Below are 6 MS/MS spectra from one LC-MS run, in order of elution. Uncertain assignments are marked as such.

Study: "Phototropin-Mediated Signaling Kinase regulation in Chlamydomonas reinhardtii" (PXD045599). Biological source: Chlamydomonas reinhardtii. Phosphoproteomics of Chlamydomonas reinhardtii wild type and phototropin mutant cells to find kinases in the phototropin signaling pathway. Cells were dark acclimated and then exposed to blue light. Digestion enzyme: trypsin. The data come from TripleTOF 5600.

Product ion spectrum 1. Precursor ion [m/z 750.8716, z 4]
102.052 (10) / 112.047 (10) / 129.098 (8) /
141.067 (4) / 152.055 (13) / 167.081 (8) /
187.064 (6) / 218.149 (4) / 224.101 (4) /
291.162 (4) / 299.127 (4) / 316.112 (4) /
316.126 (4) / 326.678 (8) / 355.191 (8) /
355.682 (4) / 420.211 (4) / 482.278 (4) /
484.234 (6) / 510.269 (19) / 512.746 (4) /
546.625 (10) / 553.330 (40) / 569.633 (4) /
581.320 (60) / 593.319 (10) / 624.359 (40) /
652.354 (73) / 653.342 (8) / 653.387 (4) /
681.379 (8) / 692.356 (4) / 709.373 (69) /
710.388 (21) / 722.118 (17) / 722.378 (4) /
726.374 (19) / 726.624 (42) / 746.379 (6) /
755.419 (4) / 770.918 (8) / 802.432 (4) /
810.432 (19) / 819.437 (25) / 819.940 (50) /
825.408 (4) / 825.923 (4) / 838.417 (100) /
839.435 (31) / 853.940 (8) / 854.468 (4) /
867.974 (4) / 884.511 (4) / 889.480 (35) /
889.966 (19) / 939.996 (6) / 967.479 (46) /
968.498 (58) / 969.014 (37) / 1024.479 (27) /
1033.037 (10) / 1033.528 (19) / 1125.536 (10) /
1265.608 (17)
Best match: RPGAGAAAGEEGTAS[Phospho]PGGTTPSRPRPGASTAK
Confidence: 0.70
Other candidates: RPGAGAAAGEEGTASPGGTT[Phospho]PSRPRPGASTAK - 0.10
Fragment assignments for the leading candidate:
102.052 (10) (?) / 112.047 (10) (?) / 129.098 (8) (?) /
141.067 (4) (?) / 152.055 (13) (?) / 167.081 (8) (?) /
187.064 (6) (?) / 218.149 (4) (y2) / 224.101 (4) (?) /
291.162 (4) (b7(2+)) / 299.127 (4) (?) / 316.112 (4) (internal GEE) /
316.126 (4) (?) / 326.678 (8) (b8(2+)) / 355.191 (8) (b9(2+)) /
355.682 (4) (?) / 420.211 (4) (?) / 482.278 (4) (?) /
484.234 (6) (b11(2+)) / 510.269 (19) (b6) / 512.746 (4) (b12(2+)) /
546.625 (10) (y17(3+)) / 553.330 (40) (?) / 569.633 (4) (?) /
581.320 (60) (b7) / 593.319 (10) (?) / 624.359 (40) (a8) /
652.354 (73) (b8) / 653.342 (8) (?) / 653.387 (4) (?) /
681.379 (8) (a9) / 692.356 (4) (b9-NH3) / 709.373 (69) (b9) /
710.388 (21) (?) / 722.118 (17) (?) / 722.378 (4) (?) /
726.374 (19) (parent-H3PO4(4+)) / 726.624 (42) (parent-H3PO4(4+) iso1) / 746.379 (6) (?) /
755.419 (4) (?) / 770.918 (8) (y16(2+)) / 802.432 (4) (?) /
810.432 (19) (y17-H2O(2+)) / 819.437 (25) (y17(2+)) / 819.940 (50) (?) /
825.408 (4) (?) / 825.923 (4) (?) / 838.417 (100) (b10) /
839.435 (31) (?) / 853.940 (8) (y18-H3PO4(2+)) / 854.468 (4) (?) /
867.974 (4) (?) / 884.511 (4) (y9) / 889.480 (35) (y19-H3PO4(2+)) /
889.966 (19) (?) / 939.996 (6) (y20-H3PO4(2+)) / 967.479 (46) (?) /
968.498 (58) (y21-H3PO4(2+)) / 969.014 (37) (?) / 1024.479 (27) (b12) /
1033.037 (10) (y22-H3PO4(2+)) / 1033.528 (19) (?) / 1125.536 (10) (b13) /
1265.608 (17) (b15-H3PO4)

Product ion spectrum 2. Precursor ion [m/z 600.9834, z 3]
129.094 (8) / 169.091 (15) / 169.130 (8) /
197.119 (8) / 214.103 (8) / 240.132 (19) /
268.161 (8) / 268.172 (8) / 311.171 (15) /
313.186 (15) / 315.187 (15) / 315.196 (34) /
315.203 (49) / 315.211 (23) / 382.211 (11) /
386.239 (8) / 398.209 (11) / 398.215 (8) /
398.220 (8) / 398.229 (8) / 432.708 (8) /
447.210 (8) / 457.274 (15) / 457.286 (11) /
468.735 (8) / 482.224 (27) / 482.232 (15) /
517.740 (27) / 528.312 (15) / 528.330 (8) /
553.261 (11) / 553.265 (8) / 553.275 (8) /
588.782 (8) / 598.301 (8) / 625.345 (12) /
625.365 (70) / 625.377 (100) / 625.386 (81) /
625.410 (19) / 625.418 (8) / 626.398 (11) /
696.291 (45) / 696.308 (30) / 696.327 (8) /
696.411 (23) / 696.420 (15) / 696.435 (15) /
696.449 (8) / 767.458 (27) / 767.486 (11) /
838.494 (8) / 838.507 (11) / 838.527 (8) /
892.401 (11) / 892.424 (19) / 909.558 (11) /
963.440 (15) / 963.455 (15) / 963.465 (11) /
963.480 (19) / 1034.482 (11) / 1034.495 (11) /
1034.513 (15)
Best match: GRTT[Phospho]AEPVAAAAPAAAPAK
Confidence: 0.65
Other candidates: GRT[Phospho]TAEPVAAAAPAAAPAK - 0.30
Fragment assignments for the leading candidate:
129.094 (8) (?) / 169.091 (15) (?) / 169.130 (8) (?) /
197.119 (8) (?) / 214.103 (8) (?) / 240.132 (19) (?) /
268.161 (8) (?) / 268.172 (8) (?) / 311.171 (15) (?) /
313.186 (15) (y7(2+)) / 315.187 (15) (b3) / 315.196 (34) (?) /
315.203 (49) (y3) / 315.211 (23) (?) / 382.211 (11) (?) /
386.239 (8) (y4) / 398.209 (11) (?) / 398.215 (8) (b4-H3PO4) /
398.220 (8) (?) / 398.229 (8) (?) / 432.708 (8) (?) /
447.210 (8) (?) / 457.274 (15) (y5) / 457.286 (11) (?) /
468.735 (8) (?) / 482.224 (27) (b9(2+)) / 482.232 (15) (?) /
517.740 (27) (b10(2+)) / 528.312 (15) (y6) / 528.330 (8) (?) /
553.261 (11) (b11(2+)) / 553.265 (8) (?) / 553.275 (8) (?) /
588.782 (8) (b12(2+)) / 598.301 (8) (b6-H3PO4) / 625.345 (12) (?) /
625.365 (70) (y7) / 625.377 (100) (?) / 625.386 (81) (?) /
625.410 (19) (?) / 625.418 (8) (?) / 626.398 (11) (?) /
696.291 (45) (b6) / 696.308 (30) (?) / 696.327 (8) (?) /
696.411 (23) (y8) / 696.420 (15) (?) / 696.435 (15) (?) /
696.449 (8) (?) / 767.458 (27) (y9) / 767.486 (11) (?) /
838.494 (8) (y10) / 838.507 (11) (?) / 838.527 (8) (?) /
892.401 (11) (b8) / 892.424 (19) (?) / 909.558 (11) (?) /
963.440 (15) (b9) / 963.455 (15) (?) / 963.465 (11) (?) /
963.480 (19) (?) / 1034.482 (11) (b10) / 1034.495 (11) (?) /
1034.513 (15) (?)

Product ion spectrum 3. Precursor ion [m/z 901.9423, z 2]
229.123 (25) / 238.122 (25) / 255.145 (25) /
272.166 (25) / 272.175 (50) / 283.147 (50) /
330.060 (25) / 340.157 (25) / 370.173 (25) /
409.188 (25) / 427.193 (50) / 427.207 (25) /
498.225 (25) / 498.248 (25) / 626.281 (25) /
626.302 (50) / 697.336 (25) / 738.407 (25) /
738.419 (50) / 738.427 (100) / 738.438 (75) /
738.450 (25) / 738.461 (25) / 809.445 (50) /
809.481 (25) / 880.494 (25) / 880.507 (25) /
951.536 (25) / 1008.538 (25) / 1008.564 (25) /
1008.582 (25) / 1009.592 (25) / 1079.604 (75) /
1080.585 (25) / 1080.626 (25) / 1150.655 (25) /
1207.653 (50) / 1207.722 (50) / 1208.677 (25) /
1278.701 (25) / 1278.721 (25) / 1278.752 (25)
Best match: ASAS[Phospho]GAAGAAGAAAPGGAALPR
Confidence: 0.60
Other candidates: AS[Phospho]ASGAAGAAGAAAPGGAALPR - 0.30
Fragment assignments for the leading candidate:
229.123 (25) (?) / 238.122 (25) (?) / 255.145 (25) (y2-NH3) /
272.166 (25) (?) / 272.175 (50) (y2) / 283.147 (50) (?) /
330.060 (25) (?) / 340.157 (25) (?) / 370.173 (25) (?) /
409.188 (25) (?) / 427.193 (50) (b6-H3PO4) / 427.207 (25) (?) /
498.225 (25) (b7-H3PO4) / 498.248 (25) (?) / 626.281 (25) (b9-H3PO4) /
626.302 (50) (?) / 697.336 (25) (b10-H3PO4) / 738.407 (25) (y19-H3PO4(2+)) /
738.419 (50) (?) / 738.427 (100) (y8) / 738.438 (75) (?) /
738.450 (25) (?) / 738.461 (25) (?) / 809.445 (50) (?) /
809.481 (25) (y9) / 880.494 (25) (y10) / 880.507 (25) (?) /
951.536 (25) (y11) / 1008.538 (25) (?) / 1008.564 (25) (y12) /
1008.582 (25) (?) / 1009.592 (25) (?) / 1079.604 (75) (y13) /
1080.585 (25) (?) / 1080.626 (25) (?) / 1150.655 (25) (y14) /
1207.653 (50) (y15) / 1207.722 (50) (?) / 1208.677 (25) (?) /
1278.701 (25) (y16) / 1278.721 (25) (?) / 1278.752 (25) (?)

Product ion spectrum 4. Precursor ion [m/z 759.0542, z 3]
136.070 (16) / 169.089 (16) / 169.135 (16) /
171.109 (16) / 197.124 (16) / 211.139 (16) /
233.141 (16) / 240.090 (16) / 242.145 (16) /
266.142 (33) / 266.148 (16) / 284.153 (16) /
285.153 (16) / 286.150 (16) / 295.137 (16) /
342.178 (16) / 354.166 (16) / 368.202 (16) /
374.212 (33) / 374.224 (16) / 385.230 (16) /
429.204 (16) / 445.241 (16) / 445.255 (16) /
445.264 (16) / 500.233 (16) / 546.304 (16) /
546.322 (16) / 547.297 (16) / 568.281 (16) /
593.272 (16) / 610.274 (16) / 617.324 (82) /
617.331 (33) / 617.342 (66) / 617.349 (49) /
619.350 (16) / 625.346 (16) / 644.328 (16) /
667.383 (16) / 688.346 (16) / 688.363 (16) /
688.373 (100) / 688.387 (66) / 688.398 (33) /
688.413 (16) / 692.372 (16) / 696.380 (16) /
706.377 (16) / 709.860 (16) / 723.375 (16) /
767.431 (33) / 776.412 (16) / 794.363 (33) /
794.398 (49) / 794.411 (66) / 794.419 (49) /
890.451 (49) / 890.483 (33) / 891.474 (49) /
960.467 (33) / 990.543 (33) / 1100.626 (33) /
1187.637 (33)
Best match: DLS[Phospho]PAGSLAPVSPLMAAATAAAGR
Confidence: 0.75
Other candidates: DLSPAGS[Phospho]LAPVSPLMAAATAAAGR - 0.15
Fragment assignments for the leading candidate:
136.070 (16) (?) / 169.089 (16) (?) / 169.135 (16) (?) /
171.109 (16) (?) / 197.124 (16) (?) / 211.139 (16) (?) /
233.141 (16) (?) / 240.090 (16) (?) / 242.145 (16) (?) /
266.142 (33) (?) / 266.148 (16) (?) / 284.153 (16) (?) /
285.153 (16) (?) / 286.150 (16) (y3-NH3) / 295.137 (16) (?) /
342.178 (16) (?) / 354.166 (16) (?) / 368.202 (16) (?) /
374.212 (33) (y4) / 374.224 (16) (?) / 385.230 (16) (?) /
429.204 (16) (?) / 445.241 (16) (?) / 445.255 (16) (y5) /
445.264 (16) (?) / 500.233 (16) (?) / 546.304 (16) (y6) /
546.322 (16) (?) / 547.297 (16) (?) / 568.281 (16) (?) /
593.272 (16) (?) / 610.274 (16) (b7-H3PO4) / 617.324 (82) (?) /
617.331 (33) (?) / 617.342 (66) (y7) / 617.349 (49) (?) /
619.350 (16) (?) / 625.346 (16) (?) / 644.328 (16) (?) /
667.383 (16) (?) / 688.346 (16) (?) / 688.363 (16) (?) /
688.373 (100) (y8) / 688.387 (66) (?) / 688.398 (33) (?) /
688.413 (16) (?) / 692.372 (16) (y15(2+)) / 696.380 (16) (?) /
706.377 (16) (?) / 709.860 (16) (?) / 723.375 (16) (b8-H3PO4) /
767.431 (33) (?) / 776.412 (16) (?) / 794.363 (33) (?) /
794.398 (49) (b9-H3PO4) / 794.411 (66) (?) / 794.419 (49) (?) /
890.451 (49) (y10) / 890.483 (33) (?) / 891.474 (49) (b10-H3PO4) /
960.467 (33) (?) / 990.543 (33) (b11-H3PO4) / 1100.626 (33) (?) /
1187.637 (33) (y13)

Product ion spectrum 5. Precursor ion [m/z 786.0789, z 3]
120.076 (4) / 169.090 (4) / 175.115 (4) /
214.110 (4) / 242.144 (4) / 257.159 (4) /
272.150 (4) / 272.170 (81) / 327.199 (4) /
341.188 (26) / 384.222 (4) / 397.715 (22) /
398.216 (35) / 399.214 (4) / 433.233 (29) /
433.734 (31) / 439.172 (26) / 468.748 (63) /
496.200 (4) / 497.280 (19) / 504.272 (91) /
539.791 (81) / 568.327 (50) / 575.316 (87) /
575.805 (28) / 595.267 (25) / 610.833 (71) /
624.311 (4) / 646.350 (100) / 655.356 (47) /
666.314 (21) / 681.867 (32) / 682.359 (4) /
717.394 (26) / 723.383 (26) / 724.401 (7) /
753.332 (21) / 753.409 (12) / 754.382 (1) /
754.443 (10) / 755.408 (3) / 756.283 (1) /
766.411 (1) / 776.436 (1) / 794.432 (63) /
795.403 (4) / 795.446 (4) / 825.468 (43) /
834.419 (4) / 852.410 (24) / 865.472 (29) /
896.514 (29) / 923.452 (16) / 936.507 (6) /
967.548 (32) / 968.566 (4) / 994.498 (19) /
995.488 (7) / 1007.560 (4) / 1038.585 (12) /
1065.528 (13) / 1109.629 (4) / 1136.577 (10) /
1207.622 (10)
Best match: VPANAGAAAAAAAAAAAAAAVSAVGS[Phospho]PR
Confidence: 0.90
Other candidates: none found
Precursor mass error: +19.2 ppm
Order taken from the database: V1-A9, S22-A23, P27-R28
Fragment assignments:
120.076 (4) (?) / 169.090 (4) (?) / 175.115 (4) (?) /
214.110 (4) (?) / 242.144 (4) (?) / 257.159 (4) (?) /
272.150 (4) (?) / 272.170 (81) (y2) / 327.199 (4) (?) /
341.188 (26) (y3-H3PO4) / 384.222 (4) (?) / 397.715 (22) (?) /
398.216 (35) (y4-H3PO4) / 399.214 (4) (?) / 433.233 (29) (?) /
433.734 (31) (?) / 439.172 (26) (y3) / 468.748 (63) (?) /
496.200 (4) (y4) / 497.280 (19) (y5-H3PO4) / 504.272 (91) (?) /
539.791 (81) (?) / 568.327 (50) (y6-H3PO4) / 575.316 (87) (?) /
575.805 (28) (?) / 595.267 (25) (y5) / 610.833 (71) (?) /
624.311 (4) (?) / 646.350 (100) (?) / 655.356 (47) (y7-H3PO4) /
666.314 (21) (y15-H2O(2+)) / 681.867 (32) (?) / 682.359 (4) (?) /
717.394 (26) (?) / 723.383 (26) (b9) / 724.401 (7) (?) /
753.332 (21) (y7) / 753.409 (12) (parent-H3PO4(3+)) / 754.382 (1) (?) /
754.443 (10) (y8-H3PO4) / 755.408 (3) (?) / 756.283 (1) (?) /
766.411 (1) (?) / 776.436 (1) (?) / 794.432 (63) (b10) /
795.403 (4) (?) / 795.446 (4) (?) / 825.468 (43) (y9-H3PO4) /
834.419 (4) (?) / 852.410 (24) (y8) / 865.472 (29) (b11) /
896.514 (29) (y10-H3PO4) / 923.452 (16) (y9) / 936.507 (6) (b12) /
967.548 (32) (y11-H3PO4) / 968.566 (4) (?) / 994.498 (19) (y10) /
995.488 (7) (?) / 1007.560 (4) (b13) / 1038.585 (12) (y12-H3PO4) /
1065.528 (13) (y11) / 1109.629 (4) (y13-H3PO4) / 1136.577 (10) (y12) /
1207.622 (10) (y13)

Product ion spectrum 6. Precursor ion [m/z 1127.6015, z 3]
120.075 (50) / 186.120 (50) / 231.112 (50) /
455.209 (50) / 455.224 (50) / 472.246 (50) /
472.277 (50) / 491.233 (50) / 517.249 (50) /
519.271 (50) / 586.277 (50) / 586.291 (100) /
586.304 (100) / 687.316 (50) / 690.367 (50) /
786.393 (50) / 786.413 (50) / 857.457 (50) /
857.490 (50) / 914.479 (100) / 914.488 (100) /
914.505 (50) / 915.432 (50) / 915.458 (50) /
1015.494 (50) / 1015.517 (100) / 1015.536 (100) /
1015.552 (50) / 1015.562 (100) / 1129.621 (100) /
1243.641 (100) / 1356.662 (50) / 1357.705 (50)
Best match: VFNGSGKPIDGGPPILAEQFLDITGASINPAER
Confidence: 0.90
Other candidates: none found
Precursor mass error: +12.3 ppm
Order taken from the database: V1-K7, P8-D10, G11-L21, D22-T24, S27-I28, P30-R33
Fragment assignments:
120.075 (50) (?) / 186.120 (50) (?) / 231.112 (50) (?) /
455.209 (50) (?) / 455.224 (50) (y4-NH3) / 472.246 (50) (y4) /
472.277 (50) (?) / 491.233 (50) (?) / 517.249 (50) (?) /
519.271 (50) (?) / 586.277 (50) (?) / 586.291 (100) (y5) /
586.304 (100) (?) / 687.316 (50) (?) / 690.367 (50) (b7) /
786.393 (50) (?) / 786.413 (50) (y7) / 857.457 (50) (y8) /
857.490 (50) (?) / 914.479 (100) (y9) / 914.488 (100) (?) /
914.505 (50) (?) / 915.432 (50) (?) / 915.458 (50) (?) /
1015.494 (50) (?) / 1015.517 (100) (b10) / 1015.536 (100) (?) /
1015.552 (50) (?) / 1015.562 (100) (?) / 1129.621 (100) (?) /
1243.641 (100) (y12) / 1356.662 (50) (?) / 1357.705 (50) (?)